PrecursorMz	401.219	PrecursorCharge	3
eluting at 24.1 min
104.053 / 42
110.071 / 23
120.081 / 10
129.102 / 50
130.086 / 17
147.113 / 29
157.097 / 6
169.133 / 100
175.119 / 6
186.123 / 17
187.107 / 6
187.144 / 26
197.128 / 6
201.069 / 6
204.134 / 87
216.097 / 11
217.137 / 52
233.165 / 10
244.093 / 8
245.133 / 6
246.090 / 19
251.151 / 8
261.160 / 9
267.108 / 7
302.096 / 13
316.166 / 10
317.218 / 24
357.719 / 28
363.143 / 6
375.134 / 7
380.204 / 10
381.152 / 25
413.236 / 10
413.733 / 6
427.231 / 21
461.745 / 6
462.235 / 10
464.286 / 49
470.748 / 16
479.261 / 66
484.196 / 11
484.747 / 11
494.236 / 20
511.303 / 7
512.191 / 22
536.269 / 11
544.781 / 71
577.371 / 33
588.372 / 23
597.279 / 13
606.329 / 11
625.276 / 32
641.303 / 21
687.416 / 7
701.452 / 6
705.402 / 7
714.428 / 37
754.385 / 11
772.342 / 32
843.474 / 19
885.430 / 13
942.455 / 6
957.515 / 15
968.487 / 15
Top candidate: LMNEHIFIGK 99%
Modifications: none; Monoisotopic mass: 1200.6325 Da; Intensity explained: 71%; Cleavages seen: 9 of 9; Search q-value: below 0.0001; Species: Akkermansia muciniphila
Ion assignments:
147.113  y1
204.134  y2
317.218  y3
464.286  y4
577.371  y5
714.428  y6
357.719  y6(2+)
843.474  y7
957.515  y8
479.261  y8(2+)
544.781  y9(2+)
245.133  b2
625.276  b5
885.430  b7
129.102  y1-H2O
130.086  y1-NH3
186.123  y2-H2O
187.107  y2-NH3
413.236  y7-H2O(2+)
470.748  y8-NH3(2+)
536.269  y9-NH3(2+)
217.137  a2
597.279  a5
216.097  internal-NE-CO
233.165  internal-IF-CO
244.093  internal-NE
246.090  internal-MN
251.151  internal-HI
261.160  internal-IF
267.108  internal-EH
363.143  internal-NEH-H2O
375.134  internal-MNE
381.152  internal-NEH
494.236  internal-NEHI
511.303  internal-HIFI
512.191  internal-MNEH
104.053  imm M
110.071  imm H
120.081  imm F

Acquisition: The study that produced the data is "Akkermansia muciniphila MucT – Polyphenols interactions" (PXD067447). Sample source (organism): Akkermansia muciniphila ATCC BAA-835. Sample details: strain: MucT (ATCC BAA-835); material: cells; medium: basal medium; treatment: vehicle control; time: 12 h. Peptides were generated by digestion with trypsin. The measurements used Orbitrap Exploris 480 as the mass spectrometer and HCD for fragmentation.